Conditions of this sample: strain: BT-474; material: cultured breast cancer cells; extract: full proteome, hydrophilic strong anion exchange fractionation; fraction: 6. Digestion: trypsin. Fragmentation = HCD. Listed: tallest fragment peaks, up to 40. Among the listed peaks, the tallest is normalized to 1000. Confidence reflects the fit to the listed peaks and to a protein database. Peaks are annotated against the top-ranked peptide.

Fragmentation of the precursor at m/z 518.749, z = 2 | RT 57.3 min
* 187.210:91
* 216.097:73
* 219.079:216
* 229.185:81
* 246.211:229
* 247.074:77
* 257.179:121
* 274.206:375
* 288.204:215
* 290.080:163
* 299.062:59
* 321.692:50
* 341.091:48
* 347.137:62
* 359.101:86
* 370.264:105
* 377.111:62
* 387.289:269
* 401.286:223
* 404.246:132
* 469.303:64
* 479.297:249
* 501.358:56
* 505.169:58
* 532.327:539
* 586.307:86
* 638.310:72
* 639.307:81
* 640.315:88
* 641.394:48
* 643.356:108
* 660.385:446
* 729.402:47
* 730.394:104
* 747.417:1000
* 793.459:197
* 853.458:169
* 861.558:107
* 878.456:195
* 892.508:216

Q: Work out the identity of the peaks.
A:
* 288.204 = y2
* 401.286 = y3
* 532.327 = y4
* 660.385 = y5
* 747.417 = y6
* 878.456 = y7
* 290.080 = b2
* 377.111 = b3
* 505.169 = b4
* 643.356 = y5-NH3
* 729.402 = y6-H2O
* 730.394 = y6-NH3
* 359.101 = b3-H2O
* 216.097 = internal SQ
* 219.079 = internal MS
* 347.137 = internal MSQ

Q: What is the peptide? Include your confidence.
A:
#1 (+43.01)-DMSQMILR - almost certain, 99%

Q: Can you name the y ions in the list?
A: y2, y3, y4, y5, y6 and y7.